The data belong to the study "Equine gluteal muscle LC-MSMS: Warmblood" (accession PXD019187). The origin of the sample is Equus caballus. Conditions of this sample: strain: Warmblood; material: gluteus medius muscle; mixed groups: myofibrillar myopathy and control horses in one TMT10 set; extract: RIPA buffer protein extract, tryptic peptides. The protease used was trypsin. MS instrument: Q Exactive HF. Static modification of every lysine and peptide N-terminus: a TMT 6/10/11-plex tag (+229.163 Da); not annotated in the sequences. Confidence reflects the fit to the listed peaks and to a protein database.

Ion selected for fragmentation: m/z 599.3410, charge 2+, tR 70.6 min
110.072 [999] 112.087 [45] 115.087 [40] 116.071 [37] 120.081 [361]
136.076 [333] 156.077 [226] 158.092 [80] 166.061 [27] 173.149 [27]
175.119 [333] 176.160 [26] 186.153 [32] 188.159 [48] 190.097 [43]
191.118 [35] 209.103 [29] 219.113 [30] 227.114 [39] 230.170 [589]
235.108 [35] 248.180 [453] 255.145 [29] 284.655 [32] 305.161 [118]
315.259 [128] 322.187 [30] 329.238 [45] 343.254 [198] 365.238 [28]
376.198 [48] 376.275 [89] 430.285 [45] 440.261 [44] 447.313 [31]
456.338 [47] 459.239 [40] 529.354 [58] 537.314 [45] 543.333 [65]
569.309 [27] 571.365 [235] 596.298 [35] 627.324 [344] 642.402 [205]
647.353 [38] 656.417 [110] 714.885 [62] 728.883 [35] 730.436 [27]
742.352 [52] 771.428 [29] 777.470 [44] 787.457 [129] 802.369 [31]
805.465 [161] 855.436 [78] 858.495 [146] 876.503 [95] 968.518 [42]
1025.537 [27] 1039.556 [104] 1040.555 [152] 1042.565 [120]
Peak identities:
y1 175.119
y2 322.187
y5 627.324
y6 742.352
y7 855.436
b1 343.254
b2 456.338
b3 571.365
b4 642.402
b5 805.465
b6 876.503
y1-NH3 158.092
y2-NH3 305.161
y3-NH3 376.198
b5-H2O 787.457
b6-H2O 858.495
a1 315.259
a5 777.470
internal AF-CO 191.118
internal AF 219.113
internal AY 235.108
Imm-R-NH3 112.087
Imm-F 120.081
Imm-Y 136.076
whole tag 230.170
Candidates:
- LIDAYAFR	0.99
PTMs: only the fixed ones
Explained intensity: 53%
Backbone bonds with an ion: 7 of 7
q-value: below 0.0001
From protein: phosphorylase kinase (PHKG1, A0A9L0QY46)
Precursor neutral mass: 1196.667 Da
Order not fixed by the main ion series: none